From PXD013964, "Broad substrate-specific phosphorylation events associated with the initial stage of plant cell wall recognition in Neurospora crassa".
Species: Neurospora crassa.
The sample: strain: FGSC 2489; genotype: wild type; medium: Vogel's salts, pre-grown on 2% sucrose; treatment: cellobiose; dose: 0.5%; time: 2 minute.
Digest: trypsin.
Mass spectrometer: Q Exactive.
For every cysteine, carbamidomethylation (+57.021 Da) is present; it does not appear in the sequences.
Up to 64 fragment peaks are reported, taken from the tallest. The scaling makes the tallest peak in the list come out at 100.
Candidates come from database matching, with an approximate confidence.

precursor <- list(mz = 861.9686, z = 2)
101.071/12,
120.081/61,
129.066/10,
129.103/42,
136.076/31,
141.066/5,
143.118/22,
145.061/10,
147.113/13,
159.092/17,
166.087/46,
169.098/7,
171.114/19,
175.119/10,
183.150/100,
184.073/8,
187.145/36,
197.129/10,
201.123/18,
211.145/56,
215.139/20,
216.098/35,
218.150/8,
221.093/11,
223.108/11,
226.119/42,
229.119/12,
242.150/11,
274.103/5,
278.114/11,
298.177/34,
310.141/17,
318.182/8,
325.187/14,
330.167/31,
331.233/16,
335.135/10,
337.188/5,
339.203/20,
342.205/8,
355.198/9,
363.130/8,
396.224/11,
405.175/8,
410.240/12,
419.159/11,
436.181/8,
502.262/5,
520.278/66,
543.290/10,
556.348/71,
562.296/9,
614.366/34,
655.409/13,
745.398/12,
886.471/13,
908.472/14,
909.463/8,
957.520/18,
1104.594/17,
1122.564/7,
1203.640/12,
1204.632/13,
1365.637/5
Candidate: KVGYNPAGVAFVPISGF
Estimated confidence: very high, 99%
Modified residues: none | Chemical formula: C83H123N19O21 | Theoretical neutral mass: 1721.9141 Da | Intensity explained: 40% | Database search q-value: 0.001 | Measured neutral mass: 1721.923 Da
Annotated peaks: y1 166.087 | y2 223.108 | y3 310.141 | y5 520.278 | b5 562.296 | b9 886.471 | b10 957.520 | b11 1104.594 | b12 1203.640 | y5-H2O 502.262 | b2-NH3 211.145 | int(PAG) 226.119 | int(PIS) 298.177 | int(VAF) 318.182 | int(PAGV) 325.187 | int(GYN) 335.135 | int(PISG) 355.198 | int(PAGVA) 396.224 | int(PAGVAF) 543.290 | imm. F 120.081 | imm. Y 136.076